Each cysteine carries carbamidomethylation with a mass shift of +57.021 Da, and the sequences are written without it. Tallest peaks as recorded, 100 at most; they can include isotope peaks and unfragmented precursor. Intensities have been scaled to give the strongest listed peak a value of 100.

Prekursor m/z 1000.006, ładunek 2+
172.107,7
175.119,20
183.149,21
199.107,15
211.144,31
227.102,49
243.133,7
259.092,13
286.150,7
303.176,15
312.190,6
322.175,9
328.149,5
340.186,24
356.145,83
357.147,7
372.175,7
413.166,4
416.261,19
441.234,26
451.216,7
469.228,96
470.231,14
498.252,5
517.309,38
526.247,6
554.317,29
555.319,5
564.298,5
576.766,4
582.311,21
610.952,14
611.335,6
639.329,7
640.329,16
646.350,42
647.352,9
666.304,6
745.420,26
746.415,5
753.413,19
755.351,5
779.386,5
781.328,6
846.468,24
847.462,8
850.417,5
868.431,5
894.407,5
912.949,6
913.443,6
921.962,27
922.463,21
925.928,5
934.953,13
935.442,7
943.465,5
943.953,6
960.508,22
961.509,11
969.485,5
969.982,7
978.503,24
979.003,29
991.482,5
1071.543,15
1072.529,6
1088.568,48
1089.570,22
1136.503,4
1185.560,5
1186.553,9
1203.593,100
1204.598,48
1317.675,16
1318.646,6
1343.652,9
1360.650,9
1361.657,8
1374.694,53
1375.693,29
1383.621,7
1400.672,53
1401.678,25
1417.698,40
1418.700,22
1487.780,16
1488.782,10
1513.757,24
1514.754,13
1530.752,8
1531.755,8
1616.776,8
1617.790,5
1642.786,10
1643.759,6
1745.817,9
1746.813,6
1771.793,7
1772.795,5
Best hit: LPEELGR[Deamidated]DQNTVETLQR (confidence 99%)
Elemental formula: C83H139N25O32 | Monoisotopic mass: 1998.0018 Da | Intensity explained: 71% | Backbone bonds with an ion: 16 of 16 | From protein: Spectrin beta chain, non-erythrocytic 1 (SPTBN1, Q01082) | Organism: Homo sapiens
Peak labels: y1+ = 175.119 | a2+ = 183.149 | internal-PE-CO = 199.107 | b2+ = 211.144 | internal-PE = 227.102 | internal-EL = 243.133 | internal-EE = 259.092 | y2-NH3+ = 286.150 | y2+ = 303.176 | a3+ = 312.190 | b3-H2O+ = 322.175 | b3+ = 340.186 | internal-PEE = 356.145 | internal-PEE 13C = 357.147 | internal-EEL = 372.175 | y3+ = 416.261 | a4+ = 441.234 | b4-H2O+ = 451.216 | b4+ = 469.228 | b4+ 13C = 470.231 | y4+ = 517.309 | internal-PEELG = 526.247 | a5+ = 554.317 | a5+ 13C = 555.319 | b5-H2O+ = 564.298 | b5+ = 582.311 | a6+ = 611.335 | b6+ = 639.329 | y5+ = 646.350 | y5+ 13C = 647.352 | y6+ = 745.420 | b7-NH3+ = 779.386 | y7+ = 846.468 | b16++ = 912.949 | b16++ 13C = 913.443 | y16-NH3++ = 934.953 | y16++ = 943.465 | y8+ = 960.508 | y8+ 13C = 961.509 | y9-NH3+ = 1071.543 | y9+ = 1088.568 | y9+ 13C = 1089.570 | y10+ = 1203.593 | y10+ 13C = 1204.598 | y11-NH3+ = 1343.652 | y12-NH3+ = 1400.672 | y12-NH3+ 13C = 1401.678 | y12+ = 1417.698 | y12+ 13C = 1418.700 | y13-NH3+ = 1513.757 | y13-NH3+ 13C = 1514.754 | y14-NH3+ = 1642.786

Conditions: The sample was prepared from Homo sapiens. Digestion was done with trypsin. Spectra were acquired by HCD fragmentation.